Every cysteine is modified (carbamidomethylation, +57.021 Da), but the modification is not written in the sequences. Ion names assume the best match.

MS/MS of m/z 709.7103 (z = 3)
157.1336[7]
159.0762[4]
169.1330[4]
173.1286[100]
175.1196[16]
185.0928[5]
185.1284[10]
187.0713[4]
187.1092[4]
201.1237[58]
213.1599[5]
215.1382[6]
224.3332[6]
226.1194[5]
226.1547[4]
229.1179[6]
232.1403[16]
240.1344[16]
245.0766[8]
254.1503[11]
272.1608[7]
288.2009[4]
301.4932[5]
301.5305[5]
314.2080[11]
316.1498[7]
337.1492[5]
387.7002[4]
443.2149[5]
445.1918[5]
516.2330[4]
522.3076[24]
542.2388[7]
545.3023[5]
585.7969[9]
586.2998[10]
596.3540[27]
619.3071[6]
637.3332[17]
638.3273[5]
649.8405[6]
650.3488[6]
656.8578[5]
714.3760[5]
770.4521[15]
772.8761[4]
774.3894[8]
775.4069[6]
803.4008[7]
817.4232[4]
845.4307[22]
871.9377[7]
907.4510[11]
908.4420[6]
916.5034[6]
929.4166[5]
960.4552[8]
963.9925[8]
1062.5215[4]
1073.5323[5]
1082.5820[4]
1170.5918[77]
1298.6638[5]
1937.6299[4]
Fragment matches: a2 (173.1286), y10 (1170.5918), b2 (201.1237), y4 (522.3076), y7 (845.4307), y5 (637.3332), y1 (175.1196), y16(2+) (907.4510), b3 (314.2080), int(IAS-H2O) (254.1503), y10(2+) 13C (586.2998), int(IA) (185.1284), y10(2+) (585.7969), int(DE) (245.0766), y6 (774.3894), y17(2+) (963.9925), y8 (960.4552), int(IA-CO) (157.1336), y15(2+) (871.9377), int(IAS) (272.1608), int(SLD) (316.1498), b15(2+) (803.4008), y11(2+) (649.8405), int(LD) (229.1179), y9 (1073.5323), int(SLDE) (445.1918), int(VI) (213.1599), y12(2+) (714.3760), y11 (1298.6638), y6(2+) (387.7002), int(KP) (226.1547), int(AS) (159.0762), int(DA) (187.0713), y2 (288.2009)
ID: TVIASLDEKPLDAHDAYLR (0.99)
Elemental formula: C94H151N25O31 | Mass error: +3.9 ppm | Share of listed intensity explained: 71% | Cleavages seen: 14 of 18 | Order taken from the database: T1-V2, S5-D7, A16-Y17

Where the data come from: The sample is from Streptomyces peucetius subsp. caesius. Protease used: trypsin. These are HCD spectra acquired on Q Exactive HF.